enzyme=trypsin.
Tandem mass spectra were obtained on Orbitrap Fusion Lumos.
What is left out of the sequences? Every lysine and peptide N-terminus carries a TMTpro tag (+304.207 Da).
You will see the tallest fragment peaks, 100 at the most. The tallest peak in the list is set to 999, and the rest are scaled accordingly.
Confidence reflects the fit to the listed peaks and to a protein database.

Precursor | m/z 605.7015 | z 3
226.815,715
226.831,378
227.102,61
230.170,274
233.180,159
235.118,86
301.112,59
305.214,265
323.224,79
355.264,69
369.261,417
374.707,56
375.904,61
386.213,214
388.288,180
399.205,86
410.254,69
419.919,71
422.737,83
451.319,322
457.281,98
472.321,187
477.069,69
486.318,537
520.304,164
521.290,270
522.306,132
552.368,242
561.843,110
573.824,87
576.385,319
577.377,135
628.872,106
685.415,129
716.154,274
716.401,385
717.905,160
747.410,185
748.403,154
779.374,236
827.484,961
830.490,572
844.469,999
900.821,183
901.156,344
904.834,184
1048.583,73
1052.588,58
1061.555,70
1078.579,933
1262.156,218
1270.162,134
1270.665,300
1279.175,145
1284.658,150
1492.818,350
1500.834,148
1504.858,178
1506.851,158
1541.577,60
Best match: KPHPGMLLSAR [0.85] or KPHPGMLISAR [0.15]
The sequence fits with Ile and with Leu.
Molecular formula: C69[13C]14H141N19[15N]4O19S
Monoisotopic mass: 1814.0846 Da
Intensity explained: 27%
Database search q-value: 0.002
Measured neutral mass: 1814.083 Da
Order taken from the database: P2-H3, G5-M6, L8-R11
What each peak is for the leading candidate:
mz,ion
747.410,y7
844.469,y8
422.737,y8++
1078.579,y10
369.261,b1++
486.318,b3++
628.872,b6++
685.415,b7++
1061.555,y10-NH3
399.205,PGML internal
305.214,cleaved tag